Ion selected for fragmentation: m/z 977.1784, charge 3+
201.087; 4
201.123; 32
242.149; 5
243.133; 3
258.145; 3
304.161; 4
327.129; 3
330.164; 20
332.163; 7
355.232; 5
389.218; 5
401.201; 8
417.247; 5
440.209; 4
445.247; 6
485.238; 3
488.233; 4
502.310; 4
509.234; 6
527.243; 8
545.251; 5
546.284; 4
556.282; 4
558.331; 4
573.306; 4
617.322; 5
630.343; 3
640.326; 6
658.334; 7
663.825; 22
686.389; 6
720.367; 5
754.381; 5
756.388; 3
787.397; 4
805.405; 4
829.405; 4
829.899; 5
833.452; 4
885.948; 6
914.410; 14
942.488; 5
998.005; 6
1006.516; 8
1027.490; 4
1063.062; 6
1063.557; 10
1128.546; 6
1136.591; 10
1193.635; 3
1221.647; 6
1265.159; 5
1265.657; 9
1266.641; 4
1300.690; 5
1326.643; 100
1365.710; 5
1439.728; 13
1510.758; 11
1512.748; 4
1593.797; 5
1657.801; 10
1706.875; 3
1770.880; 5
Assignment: SLEASGLFIQLLM(+15.99)ALPTTIC(+57.02)HAELER
Confidence: 0.99
Mods: oxidation on M13 and carbamidomethylation on C20 | Formula: C129H213N33O40S2 | Calculated mass: 2928.5089 Da | Intensity explained: 88% | Protein match: Gem-associated protein 4 (GEMIN4, P57678) | Protein's organism: Homo sapiens | Neutral mass: 2928.513 Da
Peak annotations:
304.161,y(2)
417.247,y(3)
546.284,y(4)
617.322,y(5)
754.381,y(6)
914.410,y(7)
1027.490,y(8)
1128.546,y(9)
1326.643,y(11)
663.825,y(11)^2
1439.728,y(12)
720.367,y(12)^2
1510.758,y(13)
1657.801,y(14)
829.405,y(14)^2
1770.880,y(15)
885.948,y(15)^2
942.488,y(16)^2
1006.516,y(17)^2
1063.062,y(18)^2
1136.591,y(19)^2
1221.647,y(21)^2
1265.159,y(22)^2
1300.690,y(23)^2
201.123,b(2)
330.164,b(3)
401.201,b(4)
488.233,b(5)
545.251,b(6)
658.334,b(7)
805.405,b(8)
1593.797,y(14)-64
1706.875,y(15)-64
998.005,y(17)-17^2
527.243,b(6)-18
640.326,b(7)-18
787.397,b(8)-18
630.343,a(7)
201.087,int. EA
242.149,int. IQ
243.133,int. LE
258.145,int. SGL
332.163,int. LM(+15.99)A
355.232,int. IQL
389.218,int. FIQ
445.247,int. LLM(+15.99)A
829.899,y(14)^2 13C
1063.557,y(18)^2 13C
1265.657,y(22)^2 13C

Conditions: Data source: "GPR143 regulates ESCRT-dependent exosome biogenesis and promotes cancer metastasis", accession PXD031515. The biological source of the sample is Homo sapiens. Acquired on Q Exactive.